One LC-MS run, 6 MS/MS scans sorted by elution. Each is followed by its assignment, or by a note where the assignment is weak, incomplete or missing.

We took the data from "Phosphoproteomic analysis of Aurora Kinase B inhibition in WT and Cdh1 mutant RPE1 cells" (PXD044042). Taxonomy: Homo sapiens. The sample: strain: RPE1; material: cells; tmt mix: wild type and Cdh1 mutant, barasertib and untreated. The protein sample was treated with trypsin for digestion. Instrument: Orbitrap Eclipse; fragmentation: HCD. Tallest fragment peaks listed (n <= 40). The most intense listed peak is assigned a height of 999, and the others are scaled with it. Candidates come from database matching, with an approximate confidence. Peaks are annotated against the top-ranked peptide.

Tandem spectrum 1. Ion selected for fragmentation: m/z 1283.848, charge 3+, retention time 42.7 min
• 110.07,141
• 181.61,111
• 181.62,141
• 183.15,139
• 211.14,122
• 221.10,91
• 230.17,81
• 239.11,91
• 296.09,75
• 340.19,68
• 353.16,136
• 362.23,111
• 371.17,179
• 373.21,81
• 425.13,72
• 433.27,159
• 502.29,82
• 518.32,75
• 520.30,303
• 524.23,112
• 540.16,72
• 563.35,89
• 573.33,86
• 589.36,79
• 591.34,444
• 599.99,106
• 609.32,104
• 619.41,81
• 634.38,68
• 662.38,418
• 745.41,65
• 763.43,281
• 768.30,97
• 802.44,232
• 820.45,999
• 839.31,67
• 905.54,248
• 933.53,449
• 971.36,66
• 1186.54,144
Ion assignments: 371.17: y3, 362.23: b1, 433.27: b2, 520.30: b3, 591.34: b4, 662.38: b5, 763.43: b6, 820.45: b7, 933.53: b8, 353.16: y3-H2O, 971.36: y8-CH4SO, 502.29: b3-H2O, 573.33: b4-H2O, 745.41: b6-H2O, 802.44: b7-H2O, 563.35: a4, 634.38: a5, 905.54: a8, 183.15: IP-CO internal, 211.14: IP internal, 221.10: HT-H2O internal, 239.11: HT internal, 340.19: PLE internal, 110.07: Imm-H
Best match: (tmtpro)-GASAATGIPLES(ph)DEDSNDNDNDIENENC(cam)M(ox)HTN [low]; else (tmtpro)-GASAATGIPLESDEDS(ph)NDNDNDIENENC(cam)M(ox)HTN [low]; else (tmtpro)-GASAATGIPLESDEDSNDNDNDIENENC(cam)M(ox)HT(ph)N [very low]
Protein match: Ubiquitin carboxyl-terminal hydrolase 15 (USP15, Q9Y4E8)

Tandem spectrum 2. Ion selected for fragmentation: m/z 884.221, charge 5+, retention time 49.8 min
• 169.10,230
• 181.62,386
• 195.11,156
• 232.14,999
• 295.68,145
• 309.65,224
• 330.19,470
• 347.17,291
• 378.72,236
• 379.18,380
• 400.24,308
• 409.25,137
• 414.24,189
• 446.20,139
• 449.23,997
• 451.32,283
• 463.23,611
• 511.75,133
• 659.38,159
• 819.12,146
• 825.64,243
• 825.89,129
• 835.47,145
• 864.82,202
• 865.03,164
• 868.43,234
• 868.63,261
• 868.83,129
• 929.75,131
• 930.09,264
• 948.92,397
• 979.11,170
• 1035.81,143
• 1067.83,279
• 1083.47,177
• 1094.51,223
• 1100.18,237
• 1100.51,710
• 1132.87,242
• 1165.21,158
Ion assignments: 232.14: y2, 347.17: y3, 309.65: y5^2, 446.20: y8^2, 948.92: y19^2, 1083.47: y22^2, 929.75: y28^3, 1067.83: y32^3, 1100.18: y33^3, 295.68: b2^2, 379.18: b3^2, 463.23: b5^2, 511.75: b6^2, 659.38: b3-H3PO4, 330.19: b3-H3PO4^2, 378.72: b4-H3PO4^2, 414.24: b5-H3PO4^2, 169.10: PA internal, 195.11: PP internal, 930.09: y28^3+i, 1100.51: y33^3+i
Best match: (tmtpro)-ERS(ph)PAPPPPAVFPAARPEPGDGLSSPAGGSYETGDRDDGR [fairly high]
Mods: a TMTpro tag on the N-terminus and phosphorylation on S3
Explained intensity: 58%
Protein match: Myocyte-specific enhancer factor 2D (MEF2D, Q14814)
Residues whose order the peaks leave open: E1-R2, P4-A5, P9-F12, P13-E18, P19-D21, G22-E32, T33-D35, R36-D37, G39-R40

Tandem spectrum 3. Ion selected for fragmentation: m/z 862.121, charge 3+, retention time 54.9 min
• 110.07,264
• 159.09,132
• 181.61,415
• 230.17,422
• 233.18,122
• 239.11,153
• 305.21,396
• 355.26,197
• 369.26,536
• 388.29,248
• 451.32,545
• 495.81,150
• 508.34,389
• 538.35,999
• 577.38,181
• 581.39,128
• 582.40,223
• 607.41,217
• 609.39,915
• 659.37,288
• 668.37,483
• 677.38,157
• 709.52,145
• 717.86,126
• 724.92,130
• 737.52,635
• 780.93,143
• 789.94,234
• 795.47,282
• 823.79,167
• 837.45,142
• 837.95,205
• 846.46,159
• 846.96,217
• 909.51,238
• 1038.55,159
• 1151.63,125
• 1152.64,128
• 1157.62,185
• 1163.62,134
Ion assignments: 451.32: y1, 538.35: y2, 609.39: y3, 795.47: y4, 909.51: y5, 1038.55: y6, 1151.63: y7, 737.52: b1, 369.26: b1^2, 495.81: b4-H3PO4^2, 668.37: b7-H3PO4^2, 724.92: b8-H3PO4^2, 846.46: b10-H3PO4^2, 709.52: a1, 159.09: Imm-W, 305.21: tag ion, 846.96: b10-H3PO4^2+i, 1152.64: y7+i
Best match: (tmtpro)-K(tmtpro)PSS(ph)ETDIENWASK(tmtpro) [medium]; else (tmtpro)-K(tmtpro)PS(ph)SETDIENWASK(tmtpro) [very low]
Protein match: Rho GTPase-activating protein 39 (ARHGAP39, Q9C0H5)

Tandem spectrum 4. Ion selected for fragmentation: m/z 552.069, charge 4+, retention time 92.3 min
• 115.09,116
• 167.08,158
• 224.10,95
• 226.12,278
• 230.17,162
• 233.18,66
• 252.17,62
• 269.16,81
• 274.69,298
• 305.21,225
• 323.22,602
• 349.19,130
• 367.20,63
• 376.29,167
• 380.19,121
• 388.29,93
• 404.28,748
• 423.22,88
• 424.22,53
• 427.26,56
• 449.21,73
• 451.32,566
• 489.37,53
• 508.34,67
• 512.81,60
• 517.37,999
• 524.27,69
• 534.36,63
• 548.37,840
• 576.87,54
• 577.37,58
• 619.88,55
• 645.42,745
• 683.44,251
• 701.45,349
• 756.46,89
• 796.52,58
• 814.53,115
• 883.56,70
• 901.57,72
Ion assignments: 451.32: y1, 548.37: y2, 274.69: y2^2, 645.42: y3, 323.22: y3^2, 512.81: y7^2, 404.28: b1, 517.37: b2, 701.45: b4, 814.53: b5, 901.57: b6, 756.46: y4-NH3, 427.26: y5-NH3^2, 683.44: b4-H2O, 796.52: b5-H2O, 883.56: b6-H2O, 376.29: a1, 489.37: a2, 226.12: PQ internal, 380.19: PGPQ internal, 305.21: tag ion
Best match: (tmtpro)-VLPSISLS(ph)PGPQPPK(tmtpro) [fairly high]
Mods: a TMTpro tag on the N-terminus, phosphorylation on S8 and a TMTpro tag on K15
Explained intensity: 81%
Protein match: Cell cycle checkpoint control protein RAD9A (RAD9A, Q99638)
Residues whose order the peaks leave open: P3-S4, L7-S8, P9-Q12

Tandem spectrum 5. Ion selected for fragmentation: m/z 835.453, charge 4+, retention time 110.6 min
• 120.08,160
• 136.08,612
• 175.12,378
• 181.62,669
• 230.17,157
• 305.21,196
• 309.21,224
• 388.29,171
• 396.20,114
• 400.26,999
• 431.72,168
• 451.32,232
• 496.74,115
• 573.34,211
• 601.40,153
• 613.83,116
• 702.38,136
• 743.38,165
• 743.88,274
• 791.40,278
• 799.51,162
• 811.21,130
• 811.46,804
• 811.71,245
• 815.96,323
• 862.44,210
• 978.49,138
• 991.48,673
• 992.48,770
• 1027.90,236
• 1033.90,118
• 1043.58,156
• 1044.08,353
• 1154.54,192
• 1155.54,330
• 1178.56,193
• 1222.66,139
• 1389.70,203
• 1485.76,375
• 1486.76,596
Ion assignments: 175.12: y1, 573.34: y5, 702.38: y6, 978.49: y8, 1178.56: y10, 1485.76: y13, 743.38: y13^2, 1043.58: y16^2, 309.21: b3^2, 799.51: b5-H3PO4, 400.26: b5-H3PO4^2, 601.40: PAK(tmtpro) internal, 120.08: Imm-F, 305.21: tag ion, 743.88: y13^2+i, 1044.08: y16^2+i, 1486.76: y13+i
Best match: (tmtpro)-VGRLS(ph)PC(cam)VPAK(tmtpro)PPLAEFEEGLLDR [fairly high]
Mods: a TMTpro tag on the N-terminus, phosphorylation on S5, carbamidomethylation on C7 and a TMTpro tag on K11
Explained intensity: 41%
Protein match: NGFI-A-binding protein 2 (NAB2, Q15742)
Residues whose order the peaks leave open: V1-R3, L4-V8, P9-K11, P12-L14, A15-E16, F17-E18, G20-D23

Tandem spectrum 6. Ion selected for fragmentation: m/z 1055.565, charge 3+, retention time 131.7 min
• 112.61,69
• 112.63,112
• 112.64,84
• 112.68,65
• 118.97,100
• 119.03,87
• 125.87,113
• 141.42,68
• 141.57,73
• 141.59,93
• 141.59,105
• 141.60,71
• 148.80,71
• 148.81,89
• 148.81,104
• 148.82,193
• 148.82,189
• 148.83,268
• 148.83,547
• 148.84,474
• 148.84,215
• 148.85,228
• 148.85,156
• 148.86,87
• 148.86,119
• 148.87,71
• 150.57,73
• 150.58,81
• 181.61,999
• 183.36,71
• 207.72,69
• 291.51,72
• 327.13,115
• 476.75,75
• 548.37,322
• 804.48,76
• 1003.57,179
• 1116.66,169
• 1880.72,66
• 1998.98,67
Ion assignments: 548.37: y2, 804.48: b5, 1003.57: b7, 1116.66: b8
Best match: (tmtpro)-ASLLDQALPNDVLFSSTY(ph)PSLPK(tmtpro) [very low]; else (tmtpro)-ASLLDQALPNDVLFSSTYPS(ph)LPK(tmtpro) [very low]; else (tmtpro)-ASLLDQALPNDVLFSS(ph)TYPSLPK(tmtpro) [very low]; else (tmtpro)-ASLLDQALPNDVLFS(ph)STYPSLPK(tmtpro) [very low]